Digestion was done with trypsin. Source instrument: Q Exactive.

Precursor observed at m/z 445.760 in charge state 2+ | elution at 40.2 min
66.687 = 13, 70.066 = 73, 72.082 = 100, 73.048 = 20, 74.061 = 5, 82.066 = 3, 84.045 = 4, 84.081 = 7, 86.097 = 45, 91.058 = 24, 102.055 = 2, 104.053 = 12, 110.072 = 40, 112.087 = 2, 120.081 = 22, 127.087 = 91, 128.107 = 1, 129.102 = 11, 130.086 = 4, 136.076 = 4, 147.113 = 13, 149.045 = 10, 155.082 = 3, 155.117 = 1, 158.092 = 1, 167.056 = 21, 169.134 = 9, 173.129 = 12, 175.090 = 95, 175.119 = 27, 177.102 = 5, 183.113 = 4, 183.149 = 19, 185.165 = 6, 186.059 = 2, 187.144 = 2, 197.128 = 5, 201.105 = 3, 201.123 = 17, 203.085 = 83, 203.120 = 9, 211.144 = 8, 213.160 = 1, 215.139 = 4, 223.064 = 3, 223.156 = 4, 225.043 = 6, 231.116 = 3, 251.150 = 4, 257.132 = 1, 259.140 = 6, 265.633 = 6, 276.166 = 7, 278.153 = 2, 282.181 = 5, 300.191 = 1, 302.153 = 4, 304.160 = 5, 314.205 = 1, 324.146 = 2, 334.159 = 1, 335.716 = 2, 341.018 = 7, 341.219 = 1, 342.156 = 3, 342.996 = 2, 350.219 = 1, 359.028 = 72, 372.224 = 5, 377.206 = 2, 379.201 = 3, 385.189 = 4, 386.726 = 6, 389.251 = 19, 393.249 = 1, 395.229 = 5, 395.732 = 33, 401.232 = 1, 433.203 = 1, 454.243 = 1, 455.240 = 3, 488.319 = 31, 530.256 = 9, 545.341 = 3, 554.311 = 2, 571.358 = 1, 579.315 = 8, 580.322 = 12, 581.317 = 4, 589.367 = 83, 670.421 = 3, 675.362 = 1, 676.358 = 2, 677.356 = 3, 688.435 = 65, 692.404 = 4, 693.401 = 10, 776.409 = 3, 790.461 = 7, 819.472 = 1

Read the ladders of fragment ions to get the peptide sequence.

The neutral mass is 889.505 Da for the 2+ precursor at m/z 445.760.

y ladder (C-terminus first), start = water + proton (19.018):
y1 175.119: +156.101 = R
y2 276.166: +101.047 = T
y3 389.251: +113.085 = L/I
y4 488.319: +99.068 = V
y5 589.367: +101.048 = T
y6 688.435: +99.068 = V
y7 819.472: +131.037 = M
Taking the last y ion from MH+ leaves 71.04 = A

b-ion ladder, read starting at the N-terminus, from a single proton (1.007):
b2 203.085: +202.078 = maybe A + M, or D + S, or T + T; order not shown
b3 302.153: +99.068 = V

AMVTVLTR, calculated mass 889.506 Da, is the peptide that was matched. The ladders do not distinguish L from I.

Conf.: confident
Ion assignments: 72.082 = imm V, 175.090 = a2, 589.367 = y5, 203.085 = b2, 688.435 = y6, 86.097 = imm L/I, 488.319 = y4, 175.119 = y1, 389.251 = y3, 201.123 = int VT, 104.053 = imm M, 173.129 = int VT-CO, 203.120 = int MV-CO, 276.166 = y2, 185.165 = int VL-CO, 259.140 = y2-NH3, 74.061 = imm T, 197.128 = int LT-H2O, 282.181 = int VTV-H2O, 372.224 = y3-NH3, 302.153 = b3, 183.113 = int VT-H2O, 215.139 = int LT, 385.189 = b4-H2O, 231.116 = int MV, 670.421 = y6-H2O, 335.716 = y6-H2O 2+, 187.144 = int LT-CO, 112.087 = imm R-NH3, 158.092 = y1-NH3, 819.472 = y7, 300.191 = int VTV, 571.358 = y5-H2O, 213.160 = int VL, 314.205 = int TVL, 401.232 = y7-H2O 2+